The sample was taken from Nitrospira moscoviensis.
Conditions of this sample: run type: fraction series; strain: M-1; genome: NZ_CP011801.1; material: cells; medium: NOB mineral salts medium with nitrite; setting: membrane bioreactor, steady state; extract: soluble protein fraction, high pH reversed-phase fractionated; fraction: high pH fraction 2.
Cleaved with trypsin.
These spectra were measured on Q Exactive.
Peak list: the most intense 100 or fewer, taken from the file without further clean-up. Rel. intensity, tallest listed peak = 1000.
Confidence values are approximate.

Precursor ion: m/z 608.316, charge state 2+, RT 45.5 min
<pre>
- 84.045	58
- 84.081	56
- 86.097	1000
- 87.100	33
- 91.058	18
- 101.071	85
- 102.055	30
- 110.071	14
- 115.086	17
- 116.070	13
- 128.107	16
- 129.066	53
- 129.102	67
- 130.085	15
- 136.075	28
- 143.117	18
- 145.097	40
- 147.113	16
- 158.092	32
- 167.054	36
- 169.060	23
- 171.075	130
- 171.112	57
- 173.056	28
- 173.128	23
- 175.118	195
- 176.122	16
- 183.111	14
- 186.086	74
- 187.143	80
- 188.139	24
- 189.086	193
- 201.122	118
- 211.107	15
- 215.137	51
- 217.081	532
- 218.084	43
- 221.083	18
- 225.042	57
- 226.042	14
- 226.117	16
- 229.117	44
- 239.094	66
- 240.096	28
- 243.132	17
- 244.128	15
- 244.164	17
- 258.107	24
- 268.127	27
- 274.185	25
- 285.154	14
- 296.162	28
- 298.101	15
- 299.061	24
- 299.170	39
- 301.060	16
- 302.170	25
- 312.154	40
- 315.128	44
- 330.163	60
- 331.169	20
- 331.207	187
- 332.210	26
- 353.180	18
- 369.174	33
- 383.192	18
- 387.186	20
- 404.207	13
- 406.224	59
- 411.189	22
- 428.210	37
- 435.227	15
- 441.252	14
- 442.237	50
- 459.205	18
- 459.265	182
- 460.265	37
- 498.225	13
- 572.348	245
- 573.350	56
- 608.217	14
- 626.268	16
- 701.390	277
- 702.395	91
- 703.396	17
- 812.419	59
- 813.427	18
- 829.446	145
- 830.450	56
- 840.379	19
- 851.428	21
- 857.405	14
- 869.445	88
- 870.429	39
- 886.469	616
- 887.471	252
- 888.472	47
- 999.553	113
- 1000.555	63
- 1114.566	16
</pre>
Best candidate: TDLGQEIQGVR [confident]
Modifications: none
Elemental formula: C50H86N16O19
Calculated monoisotopic mass: 1214.6255 Da
Bonds covered: 9 of 10
Protein: Uncharacterized protein (NITMOv2_4420, A0A0K2GIM0)
Taxon: Nitrospira moscoviensis
Measured neutral mass: 1214.617 Da
Assignments:
immonium E-H2O	84.045
immonium L/I	86.097
immonium L/I isotope	87.100
immonium Q	101.071
immonium E	102.055
int LG-CO	143.117
y1-NH3+	158.092
int LG	171.112
y1+	175.118
y1+ isotope	176.122
int GQ	186.086
a2+	189.086
int DL-CO	201.122
int EI-CO	215.137
b2+	217.081
b2+ isotope	218.084
int DL	229.117
int QE-H2O	240.096
int EI	243.132
int QE	258.107
y2+	274.185
int QGV	285.154
int LGQ	299.170
a3+	302.170
b3-H2O+	312.154
int GQE	315.128
b3+	330.163
b3+ isotope	331.169
y3+	331.207
y3+ isotope	332.210
b4-H2O+	369.174
b4+	387.186
y7-H2O++	406.224
int LGQE	428.210
y8-NH3++	435.227
y4-H2O+	441.252
y4-NH3+	442.237
y4+	459.265
y4+ isotope	460.265
y5+	572.348
y5+ isotope	573.350
b6-H2O+	626.268
y6+	701.390
y6+ isotope	702.395
y6+ 2nd isotope	703.396
y7-NH3+	812.419
y7-NH3+ isotope	813.427
y7+	829.446
y7+ isotope	830.450
y8-NH3+	869.445
y8+	886.469
y8+ isotope	887.471
y8+ 2nd isotope	888.472
y9+	999.553
y9+ isotope	1000.555